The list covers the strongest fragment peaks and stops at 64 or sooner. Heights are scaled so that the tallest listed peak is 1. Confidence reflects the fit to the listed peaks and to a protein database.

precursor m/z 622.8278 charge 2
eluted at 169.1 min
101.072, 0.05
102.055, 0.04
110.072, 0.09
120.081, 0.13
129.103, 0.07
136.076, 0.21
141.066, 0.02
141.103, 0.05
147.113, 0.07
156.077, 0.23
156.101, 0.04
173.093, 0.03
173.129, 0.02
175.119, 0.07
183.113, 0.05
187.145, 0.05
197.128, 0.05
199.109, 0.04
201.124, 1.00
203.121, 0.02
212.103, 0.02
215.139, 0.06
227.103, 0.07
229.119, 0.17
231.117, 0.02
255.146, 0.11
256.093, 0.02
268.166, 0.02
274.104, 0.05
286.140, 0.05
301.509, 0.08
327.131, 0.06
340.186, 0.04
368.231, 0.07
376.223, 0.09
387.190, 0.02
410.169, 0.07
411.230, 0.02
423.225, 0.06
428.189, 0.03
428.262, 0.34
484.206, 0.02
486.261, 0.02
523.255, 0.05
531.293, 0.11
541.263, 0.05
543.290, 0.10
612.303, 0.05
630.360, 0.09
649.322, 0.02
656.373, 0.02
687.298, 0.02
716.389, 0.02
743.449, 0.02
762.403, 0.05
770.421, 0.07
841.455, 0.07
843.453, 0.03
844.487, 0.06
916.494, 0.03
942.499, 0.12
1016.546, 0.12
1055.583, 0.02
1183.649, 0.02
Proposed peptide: DIGDTIVYLVH (99%)
PTMs: none
Theoretical neutral mass: 1243.6449 Da
Mass error: -3.1 ppm
Matched intensity: 54%
Observed mass: 1243.641 Da
Residues the ladder does not order: D1-I2
Peaks accounted for: 110.072 -> imm(H), 136.076 -> imm(Y), 156.077 -> y1, 187.145 -> internal-TI-CO, 197.128 -> internal-TI-H2O, 201.124 -> a2, 215.139 -> internal-TI, 229.119 -> b2, 255.146 -> y2, 256.093 -> internal-GDT-H2O, 274.104 -> internal-GDT, 286.140 -> b3, 368.231 -> y3, 376.223 -> internal-IVY, 387.190 -> internal-IGDT, 484.206 -> b5-H2O, 531.293 -> y4, 630.360 -> y5, 743.449 -> y6, 844.487 -> y7, 1016.546 -> y9

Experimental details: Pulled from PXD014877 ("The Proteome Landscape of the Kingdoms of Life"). Conditions of this sample: organism: Gallus gallus; fraction: high-pH fraction 7. Proteins were digested with trypsin. Precursors were fragmented using HCD; instrument: Q Exactive.